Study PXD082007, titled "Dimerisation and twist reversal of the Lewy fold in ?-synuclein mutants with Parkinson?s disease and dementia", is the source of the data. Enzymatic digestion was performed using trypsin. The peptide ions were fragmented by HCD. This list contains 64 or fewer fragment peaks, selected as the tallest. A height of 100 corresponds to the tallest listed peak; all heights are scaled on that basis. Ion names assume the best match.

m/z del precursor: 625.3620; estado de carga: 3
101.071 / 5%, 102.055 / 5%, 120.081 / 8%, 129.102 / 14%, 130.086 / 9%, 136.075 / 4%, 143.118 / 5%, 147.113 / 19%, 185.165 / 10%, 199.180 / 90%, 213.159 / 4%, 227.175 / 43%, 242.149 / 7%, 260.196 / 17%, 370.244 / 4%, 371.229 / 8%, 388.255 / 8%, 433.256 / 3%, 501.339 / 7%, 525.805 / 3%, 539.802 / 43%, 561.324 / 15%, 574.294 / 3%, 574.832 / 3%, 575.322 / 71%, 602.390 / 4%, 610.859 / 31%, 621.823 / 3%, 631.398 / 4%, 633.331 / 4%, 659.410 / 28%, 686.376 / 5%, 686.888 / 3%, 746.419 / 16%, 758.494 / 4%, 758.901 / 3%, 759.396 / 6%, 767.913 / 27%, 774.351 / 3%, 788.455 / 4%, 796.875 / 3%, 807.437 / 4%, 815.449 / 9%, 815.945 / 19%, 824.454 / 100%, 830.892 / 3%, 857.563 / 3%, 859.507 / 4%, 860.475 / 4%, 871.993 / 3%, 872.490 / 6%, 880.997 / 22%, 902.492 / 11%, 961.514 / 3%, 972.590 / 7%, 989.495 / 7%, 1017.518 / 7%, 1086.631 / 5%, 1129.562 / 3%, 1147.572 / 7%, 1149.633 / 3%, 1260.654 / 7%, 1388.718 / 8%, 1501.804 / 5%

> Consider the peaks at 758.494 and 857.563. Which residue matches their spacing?
The match is valine (V): gap 99.069, residue mass 99.068.

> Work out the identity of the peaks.
| m/z | ion |
|---|---|
| 147.113 | y1 +K |
| 260.196 | y2 +L |
| 388.255 | y3 +Q |
| 501.339 | y4 +L |
| 602.390 | y5 +T |
| 659.410 | y6 +G |
| 788.455 | y7 +E |
| 902.492 | y8 +N |
| 1017.518 | y9 +D |
| 686.376 | y12^2 +RVV |
| 767.913 | y13^2 +Y |
| 824.454 | y14^2 +L |
| 880.997 | y15^2 +L |
| 227.175 | b2 +LL |
| 758.494 | b6 |
| 857.563 | b7 +V |
| 972.590 | b8 +D |
| 1086.631 | b9 +N |
| 129.102 | y1-H2O |
| 130.086 | y1-NH3 |
| 370.244 | y3-H2O |
| 371.229 | y3-NH3 |
| 758.901 | y13-H2O^2 |
| 759.396 | y13-NH3^2 |
| 815.449 | y14-H2O^2 |
| 815.945 | y14-NH3^2 |
| 871.993 | y15-H2O^2 |
| 872.490 | y15-NH3^2 |
| 199.180 | a2 |
| 242.149 | internal LQ |
| 433.256 | internal LYR |
| 101.071 | immonium Q |
| 102.055 | immonium E |
| 136.075 | immonium Y |

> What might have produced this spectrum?
- LLLYRVVDNEGTLQLK - 0.99

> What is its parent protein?
WD repeat-containing protein 13 (WDR13, Q9H1Z4), residues 381 to 396.

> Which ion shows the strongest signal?
m/z: 824.454 | Ion: y14^2 | Description: the last 14 residues (LYRVVDNEGTLQLK), charge 2+